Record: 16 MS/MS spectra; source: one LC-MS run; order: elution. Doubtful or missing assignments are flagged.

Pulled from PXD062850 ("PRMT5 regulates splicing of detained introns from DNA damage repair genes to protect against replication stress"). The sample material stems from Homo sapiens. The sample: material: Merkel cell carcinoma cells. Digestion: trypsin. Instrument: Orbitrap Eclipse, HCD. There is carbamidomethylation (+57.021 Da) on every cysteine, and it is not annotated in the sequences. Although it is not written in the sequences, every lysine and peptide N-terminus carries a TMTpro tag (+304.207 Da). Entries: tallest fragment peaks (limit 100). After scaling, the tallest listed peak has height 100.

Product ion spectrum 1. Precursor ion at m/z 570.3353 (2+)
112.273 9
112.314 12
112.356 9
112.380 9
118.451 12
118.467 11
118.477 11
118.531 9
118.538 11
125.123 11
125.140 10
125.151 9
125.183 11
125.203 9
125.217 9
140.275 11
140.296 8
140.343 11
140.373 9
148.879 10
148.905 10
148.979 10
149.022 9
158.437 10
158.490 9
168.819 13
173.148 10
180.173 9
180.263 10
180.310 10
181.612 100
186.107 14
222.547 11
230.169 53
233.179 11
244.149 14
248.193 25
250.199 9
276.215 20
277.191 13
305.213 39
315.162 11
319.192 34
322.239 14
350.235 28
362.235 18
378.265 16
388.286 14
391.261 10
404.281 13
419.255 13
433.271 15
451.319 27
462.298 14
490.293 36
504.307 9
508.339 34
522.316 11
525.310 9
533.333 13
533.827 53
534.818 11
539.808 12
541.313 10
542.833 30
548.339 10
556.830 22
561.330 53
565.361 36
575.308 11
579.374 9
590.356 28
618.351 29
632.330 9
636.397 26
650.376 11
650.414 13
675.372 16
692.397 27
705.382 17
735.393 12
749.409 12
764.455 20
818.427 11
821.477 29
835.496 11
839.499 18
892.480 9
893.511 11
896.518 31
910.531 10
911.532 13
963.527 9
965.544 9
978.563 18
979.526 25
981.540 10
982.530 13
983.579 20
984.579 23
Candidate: not identified

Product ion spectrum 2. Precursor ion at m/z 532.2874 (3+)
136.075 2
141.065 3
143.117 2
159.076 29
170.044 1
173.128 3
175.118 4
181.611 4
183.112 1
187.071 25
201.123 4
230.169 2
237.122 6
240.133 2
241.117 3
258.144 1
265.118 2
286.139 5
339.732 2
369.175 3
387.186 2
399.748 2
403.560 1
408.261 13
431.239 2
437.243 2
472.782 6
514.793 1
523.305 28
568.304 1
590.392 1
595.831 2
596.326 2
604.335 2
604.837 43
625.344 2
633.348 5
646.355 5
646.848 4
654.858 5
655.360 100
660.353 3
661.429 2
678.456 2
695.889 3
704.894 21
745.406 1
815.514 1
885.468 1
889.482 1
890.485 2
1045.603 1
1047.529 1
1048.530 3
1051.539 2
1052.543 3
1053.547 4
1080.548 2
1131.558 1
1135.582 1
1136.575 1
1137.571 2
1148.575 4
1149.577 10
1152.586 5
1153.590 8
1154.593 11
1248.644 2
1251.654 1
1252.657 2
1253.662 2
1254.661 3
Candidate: unassigned

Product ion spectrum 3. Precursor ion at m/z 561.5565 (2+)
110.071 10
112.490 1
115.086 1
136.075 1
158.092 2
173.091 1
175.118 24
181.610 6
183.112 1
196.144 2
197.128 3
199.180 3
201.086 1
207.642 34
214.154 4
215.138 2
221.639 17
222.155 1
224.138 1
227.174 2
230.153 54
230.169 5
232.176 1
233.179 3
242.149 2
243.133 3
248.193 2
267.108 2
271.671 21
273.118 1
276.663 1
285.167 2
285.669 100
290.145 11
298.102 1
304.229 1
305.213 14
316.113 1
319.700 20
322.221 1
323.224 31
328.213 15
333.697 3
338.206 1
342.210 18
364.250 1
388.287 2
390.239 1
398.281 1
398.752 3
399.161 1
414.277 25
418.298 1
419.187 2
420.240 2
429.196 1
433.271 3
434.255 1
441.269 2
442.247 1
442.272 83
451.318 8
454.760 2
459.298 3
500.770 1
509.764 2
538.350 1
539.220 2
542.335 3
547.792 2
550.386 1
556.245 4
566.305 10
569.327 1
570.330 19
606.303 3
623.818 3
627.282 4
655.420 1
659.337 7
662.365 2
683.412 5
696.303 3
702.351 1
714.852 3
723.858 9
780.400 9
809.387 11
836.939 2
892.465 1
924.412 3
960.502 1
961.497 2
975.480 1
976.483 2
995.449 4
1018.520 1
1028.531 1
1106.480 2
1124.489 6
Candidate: unidentified

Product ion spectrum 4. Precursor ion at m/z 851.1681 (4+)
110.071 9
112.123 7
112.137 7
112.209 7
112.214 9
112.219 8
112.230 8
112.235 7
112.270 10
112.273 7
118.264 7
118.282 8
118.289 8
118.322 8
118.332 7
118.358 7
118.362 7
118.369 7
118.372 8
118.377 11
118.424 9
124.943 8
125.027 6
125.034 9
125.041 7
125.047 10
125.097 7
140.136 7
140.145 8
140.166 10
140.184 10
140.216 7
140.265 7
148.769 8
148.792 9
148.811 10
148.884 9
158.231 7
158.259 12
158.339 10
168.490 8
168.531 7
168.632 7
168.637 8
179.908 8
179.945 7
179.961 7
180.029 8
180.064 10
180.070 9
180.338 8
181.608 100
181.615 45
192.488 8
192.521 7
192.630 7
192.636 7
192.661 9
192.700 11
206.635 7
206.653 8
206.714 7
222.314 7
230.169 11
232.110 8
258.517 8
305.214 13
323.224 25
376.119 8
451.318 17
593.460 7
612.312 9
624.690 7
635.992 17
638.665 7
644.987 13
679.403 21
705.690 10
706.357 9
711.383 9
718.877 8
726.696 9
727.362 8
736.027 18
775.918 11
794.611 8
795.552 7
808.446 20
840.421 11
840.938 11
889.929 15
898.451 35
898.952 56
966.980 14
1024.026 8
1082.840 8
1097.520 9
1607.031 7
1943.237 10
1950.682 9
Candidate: unidentified

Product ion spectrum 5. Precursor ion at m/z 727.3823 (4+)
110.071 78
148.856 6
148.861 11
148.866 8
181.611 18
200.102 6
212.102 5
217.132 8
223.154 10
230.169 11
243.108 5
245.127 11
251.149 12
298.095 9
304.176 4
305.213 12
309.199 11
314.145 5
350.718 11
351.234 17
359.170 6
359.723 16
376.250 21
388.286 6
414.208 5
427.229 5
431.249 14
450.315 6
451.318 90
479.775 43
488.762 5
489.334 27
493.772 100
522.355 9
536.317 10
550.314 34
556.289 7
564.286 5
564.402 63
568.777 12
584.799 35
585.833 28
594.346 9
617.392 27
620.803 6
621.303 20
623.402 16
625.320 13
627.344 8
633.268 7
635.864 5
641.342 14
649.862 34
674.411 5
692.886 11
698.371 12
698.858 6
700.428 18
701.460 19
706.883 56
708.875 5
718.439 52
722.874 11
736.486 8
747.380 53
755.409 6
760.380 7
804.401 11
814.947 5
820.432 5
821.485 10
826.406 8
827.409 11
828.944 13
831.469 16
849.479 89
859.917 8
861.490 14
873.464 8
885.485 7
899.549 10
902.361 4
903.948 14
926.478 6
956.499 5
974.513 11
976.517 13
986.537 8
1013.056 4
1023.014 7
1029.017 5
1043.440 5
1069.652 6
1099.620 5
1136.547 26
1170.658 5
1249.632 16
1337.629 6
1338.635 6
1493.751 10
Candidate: not identified

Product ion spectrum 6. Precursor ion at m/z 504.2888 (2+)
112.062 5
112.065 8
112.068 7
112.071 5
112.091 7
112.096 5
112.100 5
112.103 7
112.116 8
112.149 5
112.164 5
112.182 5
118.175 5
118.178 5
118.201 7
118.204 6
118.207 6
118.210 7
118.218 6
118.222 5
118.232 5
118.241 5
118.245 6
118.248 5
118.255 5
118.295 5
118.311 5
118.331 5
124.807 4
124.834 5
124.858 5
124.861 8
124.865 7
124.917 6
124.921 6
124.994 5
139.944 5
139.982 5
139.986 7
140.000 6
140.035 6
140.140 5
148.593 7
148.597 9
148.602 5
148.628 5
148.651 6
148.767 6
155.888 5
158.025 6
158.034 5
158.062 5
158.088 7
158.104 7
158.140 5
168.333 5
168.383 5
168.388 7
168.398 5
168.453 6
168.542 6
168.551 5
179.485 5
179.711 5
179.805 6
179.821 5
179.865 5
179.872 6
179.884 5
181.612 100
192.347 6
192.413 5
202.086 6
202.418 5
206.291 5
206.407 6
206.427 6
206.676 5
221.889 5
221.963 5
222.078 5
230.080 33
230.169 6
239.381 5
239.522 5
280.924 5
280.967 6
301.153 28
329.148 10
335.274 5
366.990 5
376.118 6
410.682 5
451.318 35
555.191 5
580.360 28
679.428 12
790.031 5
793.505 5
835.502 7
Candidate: no peptide assigned

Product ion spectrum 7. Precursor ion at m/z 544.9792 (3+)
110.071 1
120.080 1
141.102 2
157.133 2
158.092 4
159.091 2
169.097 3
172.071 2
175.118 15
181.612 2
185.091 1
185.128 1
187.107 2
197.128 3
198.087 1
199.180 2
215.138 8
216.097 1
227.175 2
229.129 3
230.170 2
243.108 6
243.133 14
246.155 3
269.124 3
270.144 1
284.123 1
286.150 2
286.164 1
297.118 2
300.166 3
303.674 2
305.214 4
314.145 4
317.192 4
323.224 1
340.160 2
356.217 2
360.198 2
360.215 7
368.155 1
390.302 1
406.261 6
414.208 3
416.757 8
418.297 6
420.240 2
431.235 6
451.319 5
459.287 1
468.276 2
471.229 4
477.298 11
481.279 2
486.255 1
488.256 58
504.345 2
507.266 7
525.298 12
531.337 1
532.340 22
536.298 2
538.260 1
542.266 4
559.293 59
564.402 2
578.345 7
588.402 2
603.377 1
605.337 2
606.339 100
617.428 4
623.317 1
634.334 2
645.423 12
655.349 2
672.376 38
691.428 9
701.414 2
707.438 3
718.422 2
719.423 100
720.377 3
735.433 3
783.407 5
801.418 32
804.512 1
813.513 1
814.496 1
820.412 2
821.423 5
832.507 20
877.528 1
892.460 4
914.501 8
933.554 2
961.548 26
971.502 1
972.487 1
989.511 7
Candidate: no peptide assigned

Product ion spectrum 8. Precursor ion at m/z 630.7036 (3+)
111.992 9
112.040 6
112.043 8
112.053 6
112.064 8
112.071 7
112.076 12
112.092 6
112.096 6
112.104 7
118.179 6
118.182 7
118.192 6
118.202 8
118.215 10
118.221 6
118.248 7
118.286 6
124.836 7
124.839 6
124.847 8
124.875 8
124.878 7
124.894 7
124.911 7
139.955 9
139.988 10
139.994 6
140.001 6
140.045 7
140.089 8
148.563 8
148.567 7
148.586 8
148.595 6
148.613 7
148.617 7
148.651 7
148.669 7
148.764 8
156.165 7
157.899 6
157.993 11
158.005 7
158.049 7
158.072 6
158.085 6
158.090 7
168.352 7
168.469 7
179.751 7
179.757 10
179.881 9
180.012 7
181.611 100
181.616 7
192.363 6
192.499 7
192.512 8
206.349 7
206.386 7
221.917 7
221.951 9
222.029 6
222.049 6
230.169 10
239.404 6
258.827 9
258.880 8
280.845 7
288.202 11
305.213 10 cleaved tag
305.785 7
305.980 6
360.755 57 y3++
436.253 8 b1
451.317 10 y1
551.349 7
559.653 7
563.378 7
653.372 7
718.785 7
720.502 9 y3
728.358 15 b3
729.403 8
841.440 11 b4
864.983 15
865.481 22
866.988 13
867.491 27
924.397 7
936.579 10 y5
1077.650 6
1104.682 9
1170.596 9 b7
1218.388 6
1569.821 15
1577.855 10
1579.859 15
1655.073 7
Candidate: MEYILTDIRK
How sure: tentative, 60%
Also possible: none close

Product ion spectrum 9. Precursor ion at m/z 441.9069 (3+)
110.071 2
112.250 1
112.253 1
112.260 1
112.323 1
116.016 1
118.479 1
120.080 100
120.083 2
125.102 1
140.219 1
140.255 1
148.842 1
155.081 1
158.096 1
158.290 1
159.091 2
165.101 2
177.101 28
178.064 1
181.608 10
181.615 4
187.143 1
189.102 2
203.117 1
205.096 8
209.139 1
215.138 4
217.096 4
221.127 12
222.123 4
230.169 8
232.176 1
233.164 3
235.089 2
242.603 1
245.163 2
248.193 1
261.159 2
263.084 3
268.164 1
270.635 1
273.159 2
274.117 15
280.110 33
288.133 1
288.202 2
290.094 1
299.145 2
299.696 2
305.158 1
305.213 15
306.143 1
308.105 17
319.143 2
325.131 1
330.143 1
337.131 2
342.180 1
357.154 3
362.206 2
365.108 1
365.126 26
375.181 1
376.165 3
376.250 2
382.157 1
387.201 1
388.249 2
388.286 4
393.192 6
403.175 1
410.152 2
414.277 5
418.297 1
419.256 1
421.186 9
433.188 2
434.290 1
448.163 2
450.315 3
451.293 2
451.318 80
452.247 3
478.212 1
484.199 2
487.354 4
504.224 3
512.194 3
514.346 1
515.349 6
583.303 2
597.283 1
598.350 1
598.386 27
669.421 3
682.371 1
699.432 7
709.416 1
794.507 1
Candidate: unknown

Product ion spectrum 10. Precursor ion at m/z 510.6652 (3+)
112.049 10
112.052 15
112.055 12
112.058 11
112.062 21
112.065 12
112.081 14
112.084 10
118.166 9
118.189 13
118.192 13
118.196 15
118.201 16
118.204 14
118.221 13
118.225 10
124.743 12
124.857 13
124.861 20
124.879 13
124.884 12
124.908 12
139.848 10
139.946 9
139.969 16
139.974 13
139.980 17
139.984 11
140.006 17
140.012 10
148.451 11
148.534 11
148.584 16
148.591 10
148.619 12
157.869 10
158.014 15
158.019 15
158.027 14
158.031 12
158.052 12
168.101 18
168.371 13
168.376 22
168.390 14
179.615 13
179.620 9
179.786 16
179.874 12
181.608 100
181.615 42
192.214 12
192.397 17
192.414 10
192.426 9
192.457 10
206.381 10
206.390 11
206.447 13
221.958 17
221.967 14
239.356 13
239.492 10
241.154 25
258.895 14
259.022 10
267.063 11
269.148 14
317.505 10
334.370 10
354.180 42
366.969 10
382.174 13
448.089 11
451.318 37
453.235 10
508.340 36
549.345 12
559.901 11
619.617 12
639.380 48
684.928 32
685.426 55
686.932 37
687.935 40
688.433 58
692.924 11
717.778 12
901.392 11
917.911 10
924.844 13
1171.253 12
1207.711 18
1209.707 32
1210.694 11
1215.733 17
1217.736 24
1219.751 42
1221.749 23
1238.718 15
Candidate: no peptide assigned

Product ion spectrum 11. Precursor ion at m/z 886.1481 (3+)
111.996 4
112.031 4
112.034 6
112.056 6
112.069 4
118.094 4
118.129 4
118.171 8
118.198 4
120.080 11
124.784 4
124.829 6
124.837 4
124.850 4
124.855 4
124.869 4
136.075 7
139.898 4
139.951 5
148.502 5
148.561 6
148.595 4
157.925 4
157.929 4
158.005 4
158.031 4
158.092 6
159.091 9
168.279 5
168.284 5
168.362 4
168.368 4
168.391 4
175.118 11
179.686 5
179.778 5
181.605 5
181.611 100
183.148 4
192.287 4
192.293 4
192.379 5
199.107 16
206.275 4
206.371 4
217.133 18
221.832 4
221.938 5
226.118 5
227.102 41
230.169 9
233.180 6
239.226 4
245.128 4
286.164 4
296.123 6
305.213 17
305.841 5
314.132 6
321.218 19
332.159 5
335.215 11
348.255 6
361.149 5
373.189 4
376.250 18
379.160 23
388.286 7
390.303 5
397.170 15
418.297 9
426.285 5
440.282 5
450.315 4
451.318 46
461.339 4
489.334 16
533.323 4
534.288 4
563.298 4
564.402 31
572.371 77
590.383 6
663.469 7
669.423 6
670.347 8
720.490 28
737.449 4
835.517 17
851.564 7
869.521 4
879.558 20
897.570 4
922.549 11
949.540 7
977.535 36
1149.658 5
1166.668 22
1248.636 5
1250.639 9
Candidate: none found

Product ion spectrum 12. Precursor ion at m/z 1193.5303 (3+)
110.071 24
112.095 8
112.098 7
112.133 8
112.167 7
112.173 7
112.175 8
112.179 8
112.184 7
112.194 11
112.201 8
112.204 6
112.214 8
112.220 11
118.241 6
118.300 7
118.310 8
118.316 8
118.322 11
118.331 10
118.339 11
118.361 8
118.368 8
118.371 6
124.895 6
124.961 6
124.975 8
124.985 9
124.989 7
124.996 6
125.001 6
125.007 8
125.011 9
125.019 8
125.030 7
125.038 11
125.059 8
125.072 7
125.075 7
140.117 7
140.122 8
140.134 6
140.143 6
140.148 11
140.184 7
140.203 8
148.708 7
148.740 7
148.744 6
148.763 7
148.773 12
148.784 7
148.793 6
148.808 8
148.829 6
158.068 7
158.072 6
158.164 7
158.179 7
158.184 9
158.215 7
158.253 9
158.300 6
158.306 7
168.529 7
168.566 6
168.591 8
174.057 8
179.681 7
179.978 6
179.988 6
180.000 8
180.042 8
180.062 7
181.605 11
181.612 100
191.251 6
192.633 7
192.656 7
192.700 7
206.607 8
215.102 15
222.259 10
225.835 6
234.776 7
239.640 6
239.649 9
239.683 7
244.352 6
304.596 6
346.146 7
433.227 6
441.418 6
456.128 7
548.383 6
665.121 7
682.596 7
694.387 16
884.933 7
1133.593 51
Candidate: unidentified

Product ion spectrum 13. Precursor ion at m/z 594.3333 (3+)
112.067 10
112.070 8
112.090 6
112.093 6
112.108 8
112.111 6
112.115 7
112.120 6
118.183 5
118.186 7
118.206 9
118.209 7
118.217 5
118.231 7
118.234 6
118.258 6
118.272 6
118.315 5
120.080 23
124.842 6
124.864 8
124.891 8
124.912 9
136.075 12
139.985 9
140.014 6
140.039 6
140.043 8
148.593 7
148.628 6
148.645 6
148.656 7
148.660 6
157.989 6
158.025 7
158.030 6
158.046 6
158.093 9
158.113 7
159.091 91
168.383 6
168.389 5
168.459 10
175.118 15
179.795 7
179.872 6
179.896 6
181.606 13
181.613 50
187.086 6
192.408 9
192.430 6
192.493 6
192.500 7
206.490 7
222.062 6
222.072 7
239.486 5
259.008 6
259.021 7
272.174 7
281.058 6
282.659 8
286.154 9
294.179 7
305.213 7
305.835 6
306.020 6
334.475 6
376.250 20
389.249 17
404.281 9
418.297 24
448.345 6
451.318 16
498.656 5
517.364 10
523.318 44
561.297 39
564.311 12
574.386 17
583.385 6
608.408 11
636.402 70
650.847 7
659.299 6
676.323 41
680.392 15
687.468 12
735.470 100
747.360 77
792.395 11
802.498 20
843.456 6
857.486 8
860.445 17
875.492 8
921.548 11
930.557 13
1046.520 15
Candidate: unassigned

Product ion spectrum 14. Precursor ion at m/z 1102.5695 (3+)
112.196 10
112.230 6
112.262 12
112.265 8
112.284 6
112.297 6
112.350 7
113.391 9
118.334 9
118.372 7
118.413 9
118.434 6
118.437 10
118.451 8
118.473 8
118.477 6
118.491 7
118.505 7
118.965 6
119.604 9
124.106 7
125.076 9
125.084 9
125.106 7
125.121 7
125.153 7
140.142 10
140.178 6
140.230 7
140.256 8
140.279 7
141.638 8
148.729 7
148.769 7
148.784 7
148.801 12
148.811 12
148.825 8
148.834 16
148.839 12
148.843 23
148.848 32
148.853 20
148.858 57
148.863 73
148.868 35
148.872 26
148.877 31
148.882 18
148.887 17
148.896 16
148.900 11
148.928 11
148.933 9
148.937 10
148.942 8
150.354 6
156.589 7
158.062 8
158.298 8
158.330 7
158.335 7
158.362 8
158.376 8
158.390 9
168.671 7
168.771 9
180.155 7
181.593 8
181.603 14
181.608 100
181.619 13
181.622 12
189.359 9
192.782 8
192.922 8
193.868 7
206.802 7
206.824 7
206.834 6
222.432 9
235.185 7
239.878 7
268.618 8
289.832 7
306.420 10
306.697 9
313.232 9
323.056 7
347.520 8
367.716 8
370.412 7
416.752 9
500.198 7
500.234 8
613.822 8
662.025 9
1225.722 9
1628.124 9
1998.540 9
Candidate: unassigned

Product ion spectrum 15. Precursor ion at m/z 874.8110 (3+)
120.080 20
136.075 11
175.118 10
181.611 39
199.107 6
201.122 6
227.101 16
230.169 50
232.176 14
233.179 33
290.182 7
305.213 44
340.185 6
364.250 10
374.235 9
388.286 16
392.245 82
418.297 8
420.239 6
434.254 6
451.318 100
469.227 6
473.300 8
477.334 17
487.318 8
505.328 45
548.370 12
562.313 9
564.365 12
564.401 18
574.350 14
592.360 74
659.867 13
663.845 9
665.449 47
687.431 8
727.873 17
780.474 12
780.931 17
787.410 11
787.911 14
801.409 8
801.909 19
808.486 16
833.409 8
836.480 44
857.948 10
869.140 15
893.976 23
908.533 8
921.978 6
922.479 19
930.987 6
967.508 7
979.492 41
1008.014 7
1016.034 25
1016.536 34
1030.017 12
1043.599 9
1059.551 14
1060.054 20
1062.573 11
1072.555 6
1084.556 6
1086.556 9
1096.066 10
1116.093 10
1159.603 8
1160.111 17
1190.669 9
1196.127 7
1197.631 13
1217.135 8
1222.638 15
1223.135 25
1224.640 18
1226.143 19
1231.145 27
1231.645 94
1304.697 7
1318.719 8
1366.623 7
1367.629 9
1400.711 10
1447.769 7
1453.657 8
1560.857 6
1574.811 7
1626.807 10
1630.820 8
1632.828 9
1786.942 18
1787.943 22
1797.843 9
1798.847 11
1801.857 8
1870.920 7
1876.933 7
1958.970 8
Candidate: no reliable match

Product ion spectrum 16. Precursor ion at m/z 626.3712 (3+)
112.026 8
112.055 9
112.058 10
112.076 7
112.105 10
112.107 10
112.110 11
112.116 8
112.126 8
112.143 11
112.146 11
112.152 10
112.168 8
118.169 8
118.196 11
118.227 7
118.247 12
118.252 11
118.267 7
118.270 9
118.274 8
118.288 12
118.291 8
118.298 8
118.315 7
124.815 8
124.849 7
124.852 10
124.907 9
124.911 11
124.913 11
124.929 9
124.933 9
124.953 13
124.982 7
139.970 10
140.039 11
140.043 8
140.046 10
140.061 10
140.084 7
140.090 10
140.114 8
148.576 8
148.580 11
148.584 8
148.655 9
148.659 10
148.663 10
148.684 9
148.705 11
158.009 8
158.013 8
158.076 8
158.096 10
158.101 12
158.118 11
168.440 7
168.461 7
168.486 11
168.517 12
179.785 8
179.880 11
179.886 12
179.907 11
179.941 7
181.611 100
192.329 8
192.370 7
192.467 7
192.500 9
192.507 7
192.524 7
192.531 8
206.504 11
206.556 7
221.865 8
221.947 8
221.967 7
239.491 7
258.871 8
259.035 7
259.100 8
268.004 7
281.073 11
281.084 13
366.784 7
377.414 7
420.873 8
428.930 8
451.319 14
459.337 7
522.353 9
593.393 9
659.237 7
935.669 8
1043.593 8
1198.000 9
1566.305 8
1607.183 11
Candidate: unknown